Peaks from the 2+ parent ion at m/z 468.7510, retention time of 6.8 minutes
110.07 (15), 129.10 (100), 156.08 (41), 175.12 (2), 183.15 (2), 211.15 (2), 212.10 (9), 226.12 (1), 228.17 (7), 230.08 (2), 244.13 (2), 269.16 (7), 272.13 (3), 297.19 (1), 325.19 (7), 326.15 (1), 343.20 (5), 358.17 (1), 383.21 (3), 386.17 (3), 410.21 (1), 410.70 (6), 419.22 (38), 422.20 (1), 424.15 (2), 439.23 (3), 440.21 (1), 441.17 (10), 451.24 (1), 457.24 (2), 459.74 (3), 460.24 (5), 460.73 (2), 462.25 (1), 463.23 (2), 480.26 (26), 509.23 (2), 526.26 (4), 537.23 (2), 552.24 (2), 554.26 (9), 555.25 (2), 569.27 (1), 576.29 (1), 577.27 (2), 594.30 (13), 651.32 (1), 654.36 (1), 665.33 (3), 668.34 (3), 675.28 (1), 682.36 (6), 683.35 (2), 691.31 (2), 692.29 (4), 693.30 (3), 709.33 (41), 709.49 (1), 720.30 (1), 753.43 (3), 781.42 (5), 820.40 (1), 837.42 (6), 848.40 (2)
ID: VKDNPNIH (near certain, 99%)
Modifications: none
Elemental formula: C40H65N13O13
Monoisotopic mass: 935.4825 Da
Precursor mass error: +5.3 ppm
Backbone bonds with an ion: 7 of 7
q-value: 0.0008
Cleavage: one end was not made by the enzyme
Stretches of unproven order: none
Peak assignments: 110.07 [H immonium] | 156.08 [y1] | 211.15 [b2-NH3] | 212.10 [internal-NP] | 228.17 [b2] | 230.08 [internal-DN] | 244.13 [internal-KD] | 269.16 [y2] | 325.19 [b3-H2O] | 343.20 [b3] | 358.17 [internal-KDN] | 383.21 [y3] | 410.21 [y7-H2O++] | 410.70 [y7-NH3++] | 419.22 [y7++] | 439.23 [b4-H2O] | 440.21 [b4-NH3] | 441.17 [internal-DNPN] | 457.24 [b4] | 460.24 [prec-NH3++] | 462.25 [y4-H2O] | 463.23 [y4-NH3] | 480.26 [y4] | 577.27 [y5-NH3] | 594.30 [y5] | 668.34 [b6] | 709.33 [y6] | 753.43 [a7] | 781.42 [b7] | 820.40 [y7-NH3] | 837.42 [y7]

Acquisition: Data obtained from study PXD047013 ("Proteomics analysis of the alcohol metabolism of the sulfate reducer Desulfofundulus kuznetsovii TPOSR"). organism=Desulfofundulus sp. TPOSR. The peptides come from proteins digested with trypsin. Note that the data were acquired on Orbitrap Exploris 480 with HCD fragmentation.